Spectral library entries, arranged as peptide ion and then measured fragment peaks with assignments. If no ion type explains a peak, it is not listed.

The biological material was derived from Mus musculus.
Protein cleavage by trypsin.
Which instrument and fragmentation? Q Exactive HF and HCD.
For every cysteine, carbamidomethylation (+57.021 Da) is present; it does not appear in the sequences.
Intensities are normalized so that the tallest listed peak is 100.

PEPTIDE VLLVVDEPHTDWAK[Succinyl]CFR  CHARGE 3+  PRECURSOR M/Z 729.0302
-----
110.07 : 6 = immonium H
120.08 : 7 = immonium F
171.15 : 5 = internal-VV-CO
175.12 : 9 = y1
185.16 : 100 = a2
199.14 : 4 = internal-VV
199.18 : 6 = internal-LL-CO
207.12 : 6 = internal-PH-CO
213.16 : 91 = b2
215.10 : 5 = internal-VD
227.17 : 7 = internal-LL
235.12 : 23 = internal-PH
245.08 : 4 = internal-DE
312.23 : 3 = internal-LVV
314.17 : 5 = internal-VVD
322.19 : 3 = y2
326.24 : 24 = b3
342.13 : 2 = internal-DEP
344.14 : 4 = internal-VDE
397.31 : 2 = a4
425.31 : 3 = b4
427.26 : 2 = internal-LVVD
451.19 : 4 = internal-PHTD
482.22 : 7 = y3
651.78 : 4 = y9-H2O++
652.28 : 5 = y9-NH3++
660.79 : 8 = y9++
700.31 : 8 = y10-H2O++
709.32 : 22 = y10++
764.83 : 6 = y11-H2O++
773.83 : 2 = y11++
781.36 : 7 = y5
822.35 : 2 = y12-H2O++
831.36 : 6 = y12++
871.89 : 3 = y13-H2O++
880.89 : 10 = y13++
930.42 : 6 = y14++
967.44 : 9 = y6
986.97 : 3 = y15++
987.46 : 4 = y15++ iso1
1082.47 : 7 = y7
1183.52 : 9 = y8
1320.57 : 2 = y9
1417.63 : 7 = y10
-----
Probability: 99%

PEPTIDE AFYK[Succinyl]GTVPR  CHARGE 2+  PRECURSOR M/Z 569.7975
-----
120.08 : 70 = immonium F
136.08 : 100 = immonium Y
175.12 : 16 = y1
191.12 : 39 = a2
219.11 : 16 = b2
255.14 : 10 = y2-NH3
272.17 : 25 = y2
371.24 : 4 = y3
379.21 : 4 = y6++
460.75 : 3 = y7++
472.29 : 3 = y4
511.30 : 4 = y5-H2O
529.31 : 59 = y5
757.42 : 21 = y6
920.48 : 19 = y7
-----
Probability: 99%